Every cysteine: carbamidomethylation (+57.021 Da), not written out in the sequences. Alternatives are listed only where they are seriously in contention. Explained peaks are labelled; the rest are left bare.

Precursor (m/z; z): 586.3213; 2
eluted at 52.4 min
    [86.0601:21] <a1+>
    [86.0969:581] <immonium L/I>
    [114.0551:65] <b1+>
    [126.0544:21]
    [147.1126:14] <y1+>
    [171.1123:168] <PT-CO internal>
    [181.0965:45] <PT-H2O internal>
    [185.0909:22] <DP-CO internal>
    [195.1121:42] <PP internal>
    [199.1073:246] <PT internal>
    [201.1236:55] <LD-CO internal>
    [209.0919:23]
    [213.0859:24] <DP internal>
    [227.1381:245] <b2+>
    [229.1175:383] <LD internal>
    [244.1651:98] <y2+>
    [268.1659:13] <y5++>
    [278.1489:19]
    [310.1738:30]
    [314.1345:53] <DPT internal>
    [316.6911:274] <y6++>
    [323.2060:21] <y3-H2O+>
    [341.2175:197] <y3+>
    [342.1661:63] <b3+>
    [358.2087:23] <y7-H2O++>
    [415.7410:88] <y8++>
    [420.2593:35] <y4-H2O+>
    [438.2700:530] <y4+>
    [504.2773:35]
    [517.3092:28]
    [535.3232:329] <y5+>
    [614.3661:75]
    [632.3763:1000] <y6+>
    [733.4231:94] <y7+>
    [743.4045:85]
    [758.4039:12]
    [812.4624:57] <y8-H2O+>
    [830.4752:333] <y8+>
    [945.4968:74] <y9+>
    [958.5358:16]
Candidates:
1. (+42.01)-ALDPTPPPPPK - 99%
Modifications: acetylation on the N-terminus; Calculated monoisotopic mass: 1170.6285 Da; Error: -0.4 ppm; Share of listed intensity explained: 94%; Cleavages seen: 10 of 10; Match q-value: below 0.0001; Species: Sordaria macrospora; Observed mass: 1170.628 Da; Residues the ladder does not order: none

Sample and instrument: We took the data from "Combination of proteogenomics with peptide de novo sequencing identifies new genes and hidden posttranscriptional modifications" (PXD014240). This one is from Sordaria macrospora. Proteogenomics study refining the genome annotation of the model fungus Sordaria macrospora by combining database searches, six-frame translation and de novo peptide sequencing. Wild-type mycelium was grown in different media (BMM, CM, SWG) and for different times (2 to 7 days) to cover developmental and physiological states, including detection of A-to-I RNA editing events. Peptides were produced with trypsin as the protease.